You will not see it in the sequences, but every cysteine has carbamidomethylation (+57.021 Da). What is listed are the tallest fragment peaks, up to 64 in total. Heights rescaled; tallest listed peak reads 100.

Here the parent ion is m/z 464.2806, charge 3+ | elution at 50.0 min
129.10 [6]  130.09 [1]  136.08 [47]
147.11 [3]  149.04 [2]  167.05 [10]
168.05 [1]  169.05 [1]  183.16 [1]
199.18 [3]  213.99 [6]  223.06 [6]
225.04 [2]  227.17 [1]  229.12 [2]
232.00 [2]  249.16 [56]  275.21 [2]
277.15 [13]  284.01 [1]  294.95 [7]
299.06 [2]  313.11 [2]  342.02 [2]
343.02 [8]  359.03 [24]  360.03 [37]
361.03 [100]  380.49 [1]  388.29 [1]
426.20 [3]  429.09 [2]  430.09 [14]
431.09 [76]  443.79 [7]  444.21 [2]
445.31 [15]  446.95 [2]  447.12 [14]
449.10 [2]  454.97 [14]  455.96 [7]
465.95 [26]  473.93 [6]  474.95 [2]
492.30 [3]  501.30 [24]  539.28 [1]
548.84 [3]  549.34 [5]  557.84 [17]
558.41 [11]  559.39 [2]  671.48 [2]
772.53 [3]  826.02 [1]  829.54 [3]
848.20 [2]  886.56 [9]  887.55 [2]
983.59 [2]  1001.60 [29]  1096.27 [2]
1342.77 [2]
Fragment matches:
* 129.10 = y1-H2O
* 130.09 = y1-NH3
* 136.08 = immonium Y
* 147.11 = y1
* 249.16 = a2
* 275.21 = y2
* 277.15 = b2
* 388.29 = y3
* 443.79 = y9^2+
* 445.31 = y4
* 492.30 = y10-H2O^2+
* 501.30 = y10^2+
* 548.84 = y11-H2O^2+
* 557.84 = y11^2+
* 671.48 = y6
* 772.53 = y7
* 829.54 = y8
* 886.56 = y9
* 983.59 = y10-H2O
* 1001.60 = y10
Candidates:
#1 YILN[Deamidated]GGTLLGLKK, 0.99
Error: -2.3 ppm; Source protein: Alpha-2-macroglobulin (A2M, P01023); Location: 480-492; Measured neutral mass: 1389.820 Da

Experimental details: Sample organism: Homo sapiens. Fragmentation: HCD.